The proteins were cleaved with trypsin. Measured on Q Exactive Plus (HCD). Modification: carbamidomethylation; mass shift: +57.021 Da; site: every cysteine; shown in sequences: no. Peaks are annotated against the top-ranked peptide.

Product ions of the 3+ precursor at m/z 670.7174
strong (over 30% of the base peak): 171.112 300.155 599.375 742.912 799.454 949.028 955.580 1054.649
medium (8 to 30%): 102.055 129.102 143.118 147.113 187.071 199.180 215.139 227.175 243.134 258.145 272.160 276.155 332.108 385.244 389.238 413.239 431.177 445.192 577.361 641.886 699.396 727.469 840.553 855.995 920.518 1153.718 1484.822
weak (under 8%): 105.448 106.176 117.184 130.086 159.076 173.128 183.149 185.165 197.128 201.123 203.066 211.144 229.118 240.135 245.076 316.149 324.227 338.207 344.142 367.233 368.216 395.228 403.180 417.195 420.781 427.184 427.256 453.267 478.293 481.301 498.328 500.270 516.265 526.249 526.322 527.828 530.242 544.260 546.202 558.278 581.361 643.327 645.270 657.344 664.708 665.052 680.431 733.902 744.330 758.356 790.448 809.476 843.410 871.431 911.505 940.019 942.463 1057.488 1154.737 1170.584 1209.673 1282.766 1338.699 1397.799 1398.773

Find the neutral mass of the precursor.
(m/z − 1.00728) × 3 = 2009.130 Da.

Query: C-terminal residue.
Lysine [K].

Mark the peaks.
b3	300.16
y13^2	742.91
b2	171.11
y14^2	799.45
y5	599.38
y9	1054.65
y17^2	949.03
y8	955.58
b4	413.24
y15^2	856.00
y7	840.55
internal SDE	332.11
y1-H2O	129.10
y6	727.47
Imm-E	102.06
internal SDEV	431.18
y1	147.11
y12^2	699.40
internal EL	243.13
internal GE	187.07
y13	1484.82
y10	1153.72
y3	389.24
a3	272.16
internal EL-CO	215.14
a4	385.24
y2	276.16
a2	143.12
internal LL-CO	199.18
internal LSDE	445.19
y10^2	577.36
y2-H2O	258.15
internal LL	227.18
y11^2	641.89
y16^2	920.52
y11	1282.77
y1-NH3	130.09
y9^2	527.83
internal SD	203.07
internal DE	245.08
internal LS	201.12
internal DEV	344.14
a5	498.33
y5-H2O	581.36
y7^2	420.78
y13-H2O^2	733.90
y17-H2O^2	940.02
y16-H2O^2	911.51
internal LSD	316.15
b5	526.32
y14-H2O^2	790.45
precursor-H2O^3	664.71
internal LS-CO	173.13
b4-H2O	395.23
y8^2	478.29
internal PIL	324.23
internal PI-CO	183.15
internal EV	229.12
internal PI	211.14
b11	1170.58
internal GE-CO	159.08
internal PILE	453.27
internal VVDL	427.26

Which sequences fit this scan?
IGELLSDEVVDLKPILEK
ID confidence: secure